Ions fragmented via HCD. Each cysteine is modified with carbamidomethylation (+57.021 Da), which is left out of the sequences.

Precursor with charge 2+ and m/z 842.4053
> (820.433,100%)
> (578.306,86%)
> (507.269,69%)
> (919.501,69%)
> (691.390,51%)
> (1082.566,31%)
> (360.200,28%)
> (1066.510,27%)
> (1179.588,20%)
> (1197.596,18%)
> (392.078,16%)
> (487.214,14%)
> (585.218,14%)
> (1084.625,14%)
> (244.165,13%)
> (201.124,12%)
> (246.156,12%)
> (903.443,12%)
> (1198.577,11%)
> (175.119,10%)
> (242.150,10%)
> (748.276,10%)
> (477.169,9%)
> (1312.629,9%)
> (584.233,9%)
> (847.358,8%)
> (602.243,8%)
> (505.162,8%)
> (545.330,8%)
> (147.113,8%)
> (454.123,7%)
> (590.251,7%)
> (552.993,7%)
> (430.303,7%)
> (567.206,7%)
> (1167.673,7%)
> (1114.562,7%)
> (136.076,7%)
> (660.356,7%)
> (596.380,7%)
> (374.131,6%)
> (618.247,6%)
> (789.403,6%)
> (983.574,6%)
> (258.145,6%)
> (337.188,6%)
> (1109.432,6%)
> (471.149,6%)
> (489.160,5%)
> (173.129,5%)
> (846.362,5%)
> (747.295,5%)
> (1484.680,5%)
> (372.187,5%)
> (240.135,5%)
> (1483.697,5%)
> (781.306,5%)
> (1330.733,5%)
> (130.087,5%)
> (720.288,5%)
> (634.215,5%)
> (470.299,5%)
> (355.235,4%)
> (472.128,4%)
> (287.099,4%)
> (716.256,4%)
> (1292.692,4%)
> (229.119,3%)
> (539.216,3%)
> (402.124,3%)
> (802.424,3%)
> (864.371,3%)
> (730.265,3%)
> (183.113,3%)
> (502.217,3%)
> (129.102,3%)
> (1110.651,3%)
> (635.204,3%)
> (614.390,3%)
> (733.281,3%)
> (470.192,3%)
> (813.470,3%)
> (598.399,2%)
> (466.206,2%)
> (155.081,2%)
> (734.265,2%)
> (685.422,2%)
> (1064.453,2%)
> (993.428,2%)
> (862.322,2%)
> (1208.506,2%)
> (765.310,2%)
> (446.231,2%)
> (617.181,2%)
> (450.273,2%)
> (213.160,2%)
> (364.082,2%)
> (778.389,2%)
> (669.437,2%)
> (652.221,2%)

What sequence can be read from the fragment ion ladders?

A precursor at m/z 842.4053 with charge 2+ means a neutral mass of 1682.796 Da.

y ions, from the C-terminus, starting at water plus a proton (19.018):
y1 175.119: +156.101 = R
y2 246.156: +71.037 = A
y3 360.200: +114.044 = N
y4 507.269: +147.069 = F
y5 578.306: +71.037 = A
y6 691.390: +113.084 = L/I
y7 820.433: +129.043 = E
y8 919.501: +99.068 = V
y9 1082.566: +163.065 = Y
y10 1197.596: +115.030 = D
y11 1312.629: +115.033 = D
y13 1483.697: +171.068 = a gap that fits G + N (order open)
Last y ion to MH+: 200.11 = a gap that fits L/I + S, or T + V (order open)

From a start of one proton (1.007), the b ions read from the N-terminal end:
b2 201.124: +200.117 = a gap that fits L/I + S, or T + V (order open)
b3 258.145: +57.021 = G
b4 372.187: +114.042 = N
b5 487.214: +115.027 = D
b6 602.243: +115.029 = D
b7 765.310: +163.067 = Y
b8 864.371: +99.061 = V
b9 993.428: +129.057 = E

Putting the steps together: (200.117 Da)GNDDYVELAFNAR. This is not a full sequence. Mass does not tell L from I, so L stands for either.

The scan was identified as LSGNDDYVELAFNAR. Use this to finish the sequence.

The gap of 200.117 is LS, calculated 200.116.
Its calculated mass is 1682.790 Da, and the precursor gives 1682.796.

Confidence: very strong
What each peak is:
| m/z | ion |
|---|---|
| 175.119 | y1 |
| 246.156 | y2 |
| 360.200 | y3 |
| 507.269 | y4 |
| 578.306 | y5 |
| 691.390 | y6 |
| 820.433 | y7 |
| 919.501 | y8 |
| 1082.566 | y9 |
| 1197.596 | y10 |
| 1312.629 | y11 |
| 1483.697 | y13 |
| 201.124 | b2 |
| 258.145 | b3 |
| 372.187 | b4 |
| 487.214 | b5 |
| 602.243 | b6 |
| 765.310 | b7 |
| 864.371 | b8 |
| 993.428 | b9 |
| 802.424 | y7-18 |
| 1179.588 | y10-18 |
| 183.113 | b2-18 |
| 240.135 | b3-18 |
| 470.192 | b5-17 |
| 584.233 | b6-18 |
| 585.218 | b6-17 |
| 747.295 | b7-18 |
| 748.276 | b7-17 |
| 846.362 | b8-18 |
| 847.358 | b8-17 |
| 173.129 | a2 |
| 229.119 | VE internal |
| 287.099 | GND internal |
| 374.131 | SGND internal |
| 402.124 | GNDD internal |
| 136.076 | immonium Y |